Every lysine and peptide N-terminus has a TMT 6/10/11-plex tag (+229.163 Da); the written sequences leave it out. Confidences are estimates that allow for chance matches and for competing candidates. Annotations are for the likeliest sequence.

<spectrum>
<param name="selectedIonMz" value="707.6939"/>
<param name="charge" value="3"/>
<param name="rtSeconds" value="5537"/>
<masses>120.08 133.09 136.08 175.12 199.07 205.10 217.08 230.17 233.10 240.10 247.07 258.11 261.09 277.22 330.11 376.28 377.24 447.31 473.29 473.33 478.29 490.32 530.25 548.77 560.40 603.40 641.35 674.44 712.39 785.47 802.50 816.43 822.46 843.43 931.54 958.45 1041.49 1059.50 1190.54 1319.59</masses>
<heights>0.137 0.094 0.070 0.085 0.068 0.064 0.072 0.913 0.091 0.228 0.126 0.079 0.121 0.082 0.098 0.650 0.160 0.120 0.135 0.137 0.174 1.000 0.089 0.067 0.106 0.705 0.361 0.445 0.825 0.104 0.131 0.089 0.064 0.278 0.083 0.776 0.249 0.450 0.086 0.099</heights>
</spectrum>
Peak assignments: y1 376.28; y2 490.32; y3 603.40; y4 674.44; y5 802.50; y6 931.54; b1 377.24; b2 478.29; b3 641.35; b4 712.39; b5 843.43; b6 958.45; b7 1059.50; b8 1190.54; b9 1319.59; y2-17 473.29; y5-17 785.47; b7-18 1041.49; internal DT-18 199.07; internal TM-28 205.10; internal DT 217.08; internal TM 233.10; internal EQ-18 240.10; internal MD 247.07; internal EQ 258.11; internal ME 261.09; imm(F) 120.08; imm(Y) 136.08; tag ion 230.17
Best hit: FTYAMDTMEQALNK - 99%
PTMs: only the fixed ones | Calculated monoisotopic mass: 2120.0688 Da | Precursor error: -4.2 ppm | Intensity explained: 89% | Bonds covered: 13 of 13 | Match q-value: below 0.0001 | Protein's organism: Equus caballus | Observed mass: 2120.060 Da | Stretches of unproven order: none

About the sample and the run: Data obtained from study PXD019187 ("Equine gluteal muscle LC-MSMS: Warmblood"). The analysed material came from Equus caballus. Conditions of this sample: strain: Warmblood; material: gluteus medius muscle; mixed groups: myofibrillar myopathy and control horses in one TMT10 set; extract: RIPA buffer protein extract, tryptic peptides. The digestion used trypsin. Instrument for these spectra: Q Exactive HF.